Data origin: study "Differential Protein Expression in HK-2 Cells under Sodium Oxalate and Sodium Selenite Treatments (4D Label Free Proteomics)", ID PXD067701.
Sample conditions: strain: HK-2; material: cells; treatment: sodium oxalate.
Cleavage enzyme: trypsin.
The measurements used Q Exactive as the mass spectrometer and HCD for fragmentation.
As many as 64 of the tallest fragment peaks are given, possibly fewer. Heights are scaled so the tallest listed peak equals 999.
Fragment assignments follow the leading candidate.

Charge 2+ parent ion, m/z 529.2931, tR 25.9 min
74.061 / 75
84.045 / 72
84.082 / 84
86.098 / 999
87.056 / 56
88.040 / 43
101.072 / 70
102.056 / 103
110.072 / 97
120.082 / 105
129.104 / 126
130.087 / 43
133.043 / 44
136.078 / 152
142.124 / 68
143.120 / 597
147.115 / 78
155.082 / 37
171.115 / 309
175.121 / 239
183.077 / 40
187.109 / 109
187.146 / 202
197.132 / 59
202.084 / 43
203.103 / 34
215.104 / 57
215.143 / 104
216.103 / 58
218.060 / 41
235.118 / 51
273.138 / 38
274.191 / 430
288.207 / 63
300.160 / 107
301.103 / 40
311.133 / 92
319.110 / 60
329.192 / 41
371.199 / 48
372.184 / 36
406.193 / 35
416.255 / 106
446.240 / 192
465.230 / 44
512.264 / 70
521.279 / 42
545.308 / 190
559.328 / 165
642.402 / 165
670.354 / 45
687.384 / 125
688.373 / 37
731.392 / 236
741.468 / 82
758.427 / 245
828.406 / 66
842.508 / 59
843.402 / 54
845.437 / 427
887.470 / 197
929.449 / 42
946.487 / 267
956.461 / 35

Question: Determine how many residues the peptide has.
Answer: 10 residues in total.

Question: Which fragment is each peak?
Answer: 175.121: y1, 274.191: y2, 446.240: y4, 559.328: y5, 687.384: y6, 758.427: y7, 887.470: y8, 171.115: b2, 300.160: b3, 371.199: b4, 143.120: a2, 187.109: int. DV-CO, 215.104: int. DV, 84.045: Imm-E-H2O, 86.098: Imm-L/I, 88.040: Imm-D, 101.072: Imm-Q, 102.056: Imm-E

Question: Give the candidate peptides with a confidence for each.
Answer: GIEAQLGDVR
Match probability: 0.99

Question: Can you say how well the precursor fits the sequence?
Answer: By calculation the m/z is 529.2855, which means an error of +14.4 ppm.